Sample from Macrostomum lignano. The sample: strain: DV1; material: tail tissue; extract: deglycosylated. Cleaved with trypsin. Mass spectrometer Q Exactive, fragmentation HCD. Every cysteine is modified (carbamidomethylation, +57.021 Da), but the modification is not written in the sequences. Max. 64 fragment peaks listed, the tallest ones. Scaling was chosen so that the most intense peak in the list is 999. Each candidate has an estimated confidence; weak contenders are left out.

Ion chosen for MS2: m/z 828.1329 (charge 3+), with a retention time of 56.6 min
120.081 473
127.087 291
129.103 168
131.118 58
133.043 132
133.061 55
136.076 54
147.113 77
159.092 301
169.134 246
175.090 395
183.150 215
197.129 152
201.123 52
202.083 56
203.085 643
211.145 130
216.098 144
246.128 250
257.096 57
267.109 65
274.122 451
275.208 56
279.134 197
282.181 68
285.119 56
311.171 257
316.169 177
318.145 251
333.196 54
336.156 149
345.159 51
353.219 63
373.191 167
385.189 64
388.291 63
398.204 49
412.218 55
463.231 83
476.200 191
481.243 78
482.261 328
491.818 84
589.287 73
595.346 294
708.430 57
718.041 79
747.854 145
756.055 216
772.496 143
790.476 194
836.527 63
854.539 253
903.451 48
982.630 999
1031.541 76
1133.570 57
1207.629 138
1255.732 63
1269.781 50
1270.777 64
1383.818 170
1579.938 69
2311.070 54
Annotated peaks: 147.113 is y1, 275.208 is y2, 388.291 is y3, 772.496 is y7, 982.630 is y9, 491.818 is y9^2+, 1269.781 is y12, 1383.818 is y13, 1579.938 is y15, 790.476 is y15^2+, 203.085 is b2, 316.169 is b3, 476.200 is b4, 589.287 is b5, 903.451 is b8, 129.103 is y1-H2O, 175.090 is a2, 282.181 is internal PIA, 311.171 is internal NPV, 353.219 is internal PIAA, 373.191 is internal CIV, 398.204 is internal PVNS, 412.218 is internal VTNP, 482.261 is internal PIAAE, 595.346 is internal PIAAEI, 133.043 is imm(C(cam)), 1270.777 is y12 isotope
Candidate: AMICIVTNPVNSTVPIAAEILKK 0.99
Modifications: only the fixed ones; Formula: C110H192N28O32S2; Calculated monoisotopic mass: 2481.3699 Da; Share of listed intensity explained: 49%